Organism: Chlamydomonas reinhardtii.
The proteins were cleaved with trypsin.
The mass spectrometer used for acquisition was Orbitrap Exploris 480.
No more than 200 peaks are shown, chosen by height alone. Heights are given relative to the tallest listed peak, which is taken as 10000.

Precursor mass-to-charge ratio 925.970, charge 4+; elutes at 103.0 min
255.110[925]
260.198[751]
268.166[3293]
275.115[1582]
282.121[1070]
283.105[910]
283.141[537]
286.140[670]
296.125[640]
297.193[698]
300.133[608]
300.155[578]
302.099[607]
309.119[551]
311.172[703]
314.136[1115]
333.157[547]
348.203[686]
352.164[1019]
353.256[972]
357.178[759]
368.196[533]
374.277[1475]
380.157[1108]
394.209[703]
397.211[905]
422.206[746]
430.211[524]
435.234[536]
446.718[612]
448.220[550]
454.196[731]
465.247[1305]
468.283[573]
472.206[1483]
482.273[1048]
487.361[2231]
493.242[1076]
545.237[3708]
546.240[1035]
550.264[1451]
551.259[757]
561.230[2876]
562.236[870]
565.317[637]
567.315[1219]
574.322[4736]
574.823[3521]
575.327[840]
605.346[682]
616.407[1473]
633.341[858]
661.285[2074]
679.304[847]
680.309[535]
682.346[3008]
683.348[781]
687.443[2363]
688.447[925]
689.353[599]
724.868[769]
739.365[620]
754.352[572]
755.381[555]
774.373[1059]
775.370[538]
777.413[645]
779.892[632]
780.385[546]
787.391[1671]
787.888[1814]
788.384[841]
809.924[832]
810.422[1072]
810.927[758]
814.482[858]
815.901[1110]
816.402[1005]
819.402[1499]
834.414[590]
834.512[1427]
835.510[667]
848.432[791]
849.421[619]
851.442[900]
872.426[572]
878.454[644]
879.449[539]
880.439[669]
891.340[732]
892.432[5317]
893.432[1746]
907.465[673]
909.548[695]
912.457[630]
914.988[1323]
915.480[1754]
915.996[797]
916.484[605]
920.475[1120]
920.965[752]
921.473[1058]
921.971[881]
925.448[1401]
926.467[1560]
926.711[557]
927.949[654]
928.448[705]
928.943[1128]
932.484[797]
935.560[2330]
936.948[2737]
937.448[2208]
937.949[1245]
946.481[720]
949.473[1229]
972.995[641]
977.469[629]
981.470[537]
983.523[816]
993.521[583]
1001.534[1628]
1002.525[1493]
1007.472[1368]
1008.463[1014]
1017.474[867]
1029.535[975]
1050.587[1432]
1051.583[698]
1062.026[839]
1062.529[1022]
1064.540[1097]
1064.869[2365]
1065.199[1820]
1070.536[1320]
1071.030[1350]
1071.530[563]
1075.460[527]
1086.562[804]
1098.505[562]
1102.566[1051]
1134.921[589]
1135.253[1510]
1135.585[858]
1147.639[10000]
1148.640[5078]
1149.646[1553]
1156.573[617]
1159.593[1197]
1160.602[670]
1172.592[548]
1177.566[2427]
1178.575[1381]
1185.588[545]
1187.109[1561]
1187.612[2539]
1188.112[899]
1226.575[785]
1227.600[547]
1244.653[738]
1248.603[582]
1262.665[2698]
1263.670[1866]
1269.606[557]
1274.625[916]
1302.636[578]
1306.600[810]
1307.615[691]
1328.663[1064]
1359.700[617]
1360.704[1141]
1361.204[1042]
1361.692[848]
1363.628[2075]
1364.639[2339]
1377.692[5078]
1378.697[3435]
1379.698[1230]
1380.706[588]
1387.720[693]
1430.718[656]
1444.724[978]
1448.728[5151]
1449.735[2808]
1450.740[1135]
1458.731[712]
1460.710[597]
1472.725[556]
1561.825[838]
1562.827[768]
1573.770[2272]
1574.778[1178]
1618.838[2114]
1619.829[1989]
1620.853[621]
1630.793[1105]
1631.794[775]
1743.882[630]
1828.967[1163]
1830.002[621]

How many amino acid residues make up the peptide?
Number of residues: 37.

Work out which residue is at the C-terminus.
Lysine [K].

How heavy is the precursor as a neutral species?
Neutral mass: 3699.851 Da; formula: (m/z − 1.00728) × 4.

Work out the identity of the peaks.
| m/z | ion |
|---|---|
| 374.277 | y3 |
| 487.361 | y4 |
| 616.407 | y5 |
| 687.443 | y6 |
| 834.512 | y7 |
| 935.560 | y8 |
| 468.283 | y8^2+ |
| 1050.587 | y9 |
| 1147.639 | y10 |
| 574.322 | y10^2+ |
| 1262.665 | y11 |
| 1377.692 | y12 |
| 689.353 | y12^2+ |
| 1448.728 | y13 |
| 724.868 | y13^2+ |
| 1561.825 | y14 |
| 1618.838 | y15 |
| 809.924 | y15^2+ |
| 1828.967 | y17 |
| 914.988 | y17^2+ |
| 1187.109 | y23^2+ |
| 1360.704 | y26^2+ |
| 907.465 | y26^3+ |
| 1064.540 | y31^3+ |
| 1172.592 | y35^3+ |
| 300.133 | b4 |
| 981.470 | b11 |
| 1328.663 | b14 |
| 936.948 | b20^2+ |
| 1070.536 | b23^2+ |
| 1185.588 | b36^3+ |
| 565.317 | y10-H2O^2+ |
| 1244.653 | y11-H2O |
| 1430.718 | y13-H2O |
| 282.121 | b4-H2O |
| 283.105 | b4-NH3 |
| 380.157 | b5-NH3 |
| 493.242 | b6-NH3 |
| 550.264 | b7-NH3 |
| 679.304 | b8-NH3 |
| 848.432 | b10-H2O |
| 849.421 | b10-NH3 |
| 927.949 | b20-H2O^2+ |
| 1062.026 | b23-NH3^2+ |
| 268.166 | GPL internal |
| 283.141 | PGGA internal |
| 286.140 | GLD internal |
| 296.125 | PDT-H2O internal |
| 300.155 | LGE internal |
| 302.099 | ADD internal |
| 314.136 | PDT internal |
| 333.157 | GGAF internal |
| 348.203 | PLH internal |
| 357.178 | LGEG internal |
| 397.211 | PLGE internal |
| 430.211 | PGGAF internal |
| 545.237 | PGGAFD internal |
| 567.315 | PLGEGL internal |
| 661.285 | PDTFAE internal |
| 546.240 | PGGAFD internal isotope |
| 574.823 | y10^2+ isotope |
| 575.327 | y10^2+ 2nd isotope |
| 680.309 | b8-NH3 isotope |
| 688.447 | y6 isotope |
| 810.422 | y15^2+ isotope |
| 810.927 | y15^2+ 2nd isotope |
| 835.510 | y7 isotope |
| 928.448 | b20-H2O^2+ isotope |
| 928.943 | b20-H2O^2+ 2nd isotope |
| 937.448 | b20^2+ isotope |
| 937.949 | b20^2+ 2nd isotope |
| 1051.583 | y9 isotope |
| 1062.529 | b23-NH3^2+ isotope |
| 1064.869 | y31^3+ isotope |
| 1065.199 | y31^3+ 2nd isotope |
| 1071.030 | b23^2+ isotope |
| 1071.530 | b23^2+ 2nd isotope |
| 1148.640 | y10 isotope |
| 1149.646 | y10 2nd isotope |
| 1187.612 | y23^2+ isotope |
| 1188.112 | y23^2+ 2nd isotope |
| 1263.670 | y11 isotope |
| 1361.204 | y26^2+ isotope |
| 1378.697 | y12 isotope |
| 1379.698 | y12 2nd isotope |
| 1380.706 | y12 3rd isotope |
| 1449.735 | y13 isotope |
| 1450.740 | y13 2nd isotope |
| 1562.827 | y14 isotope |
| 1619.829 | y15 isotope |

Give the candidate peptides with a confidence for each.
ANGGPLGEGLDPLHPGGAFDPLGLADDPDTFAELKVK [almost certain, 99%]

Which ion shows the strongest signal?
Assignment for m/z 1147.639: y10, i.e. the last 10 residues (PDTFAELKVK), charge 1+.